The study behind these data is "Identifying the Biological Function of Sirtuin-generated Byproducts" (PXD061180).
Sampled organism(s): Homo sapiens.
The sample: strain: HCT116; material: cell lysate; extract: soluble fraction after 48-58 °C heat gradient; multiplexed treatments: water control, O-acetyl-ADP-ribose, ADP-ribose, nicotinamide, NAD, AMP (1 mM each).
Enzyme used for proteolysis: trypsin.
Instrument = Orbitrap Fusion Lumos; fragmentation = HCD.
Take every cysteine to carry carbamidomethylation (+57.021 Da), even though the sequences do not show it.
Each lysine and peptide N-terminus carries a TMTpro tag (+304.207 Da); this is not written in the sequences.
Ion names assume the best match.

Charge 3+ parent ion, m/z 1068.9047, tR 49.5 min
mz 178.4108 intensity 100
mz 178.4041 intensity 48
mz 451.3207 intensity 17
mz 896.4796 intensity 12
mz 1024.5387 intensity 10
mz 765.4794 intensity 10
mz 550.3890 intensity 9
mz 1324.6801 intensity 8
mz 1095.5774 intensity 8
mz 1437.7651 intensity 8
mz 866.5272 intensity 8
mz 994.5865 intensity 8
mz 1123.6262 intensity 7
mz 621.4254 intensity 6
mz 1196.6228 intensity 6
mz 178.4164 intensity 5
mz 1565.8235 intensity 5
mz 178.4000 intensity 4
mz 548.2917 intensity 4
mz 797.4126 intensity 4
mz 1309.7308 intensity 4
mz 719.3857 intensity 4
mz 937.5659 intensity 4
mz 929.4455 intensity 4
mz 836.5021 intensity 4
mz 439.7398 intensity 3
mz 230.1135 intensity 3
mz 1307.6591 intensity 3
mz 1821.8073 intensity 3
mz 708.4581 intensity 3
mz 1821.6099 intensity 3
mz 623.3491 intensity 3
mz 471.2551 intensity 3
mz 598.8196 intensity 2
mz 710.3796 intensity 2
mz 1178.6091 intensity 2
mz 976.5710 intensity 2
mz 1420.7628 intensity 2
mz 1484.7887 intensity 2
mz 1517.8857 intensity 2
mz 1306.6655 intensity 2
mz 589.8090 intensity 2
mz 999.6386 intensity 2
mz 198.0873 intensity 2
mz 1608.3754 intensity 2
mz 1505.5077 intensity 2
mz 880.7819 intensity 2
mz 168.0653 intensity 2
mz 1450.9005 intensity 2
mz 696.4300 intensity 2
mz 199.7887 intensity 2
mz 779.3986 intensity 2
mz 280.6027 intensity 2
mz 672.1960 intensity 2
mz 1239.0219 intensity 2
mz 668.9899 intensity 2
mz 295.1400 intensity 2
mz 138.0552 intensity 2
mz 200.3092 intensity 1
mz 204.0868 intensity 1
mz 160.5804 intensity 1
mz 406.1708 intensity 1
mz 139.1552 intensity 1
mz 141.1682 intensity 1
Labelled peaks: 451.3207 [y1 +K]; 550.3890 [y2 +V]; 621.4254 [y3 +A]; 708.4581 [y4 +S]; 765.4794 [y5 +G]; 866.5272 [y6 +T]; 937.5659 [y7 +A]; 994.5865 [y8 +G]; 1123.6262 [y9 +E]; 1309.7308 [y11 +SV]; 623.3491 [b3 +NGF]; 710.3796 [b4 +S]; 797.4126 [b5 +S]; 896.4796 [b6 +V]; 1024.5387 [b7 +Q]; 1095.5774 [b8 +A]; 1196.6228 [b9 +T]; 1324.6801 [b10 +Q]; 1437.7651 [b11 +L]; 1565.8235 [b12 +Q]; 976.5710 [y8-H2O]; 779.3986 [b5-H2O]; 1178.6091 [b9-H2O]; 1306.6655 [b10-H2O]; 1307.6591 [b10-NH3]; 230.1135 [internal TQ]; 471.2551 [internal TQLQ]
Shortlist:
* NGFSSVQATQLQTTQSVEGATGSAVK: 98%
Modified residues: only the fixed ones
Theoretical neutral mass: 3203.6919 Da
Precursor error: +0.1 ppm
Share of listed intensity explained: 41%
Backbone bonds with an ion: 20 of 25
Protein's organism: Homo sapiens
Measured neutral mass: 3203.692 Da
Residues the ladder does not order: N1-F3, T13-Q15, S16-V17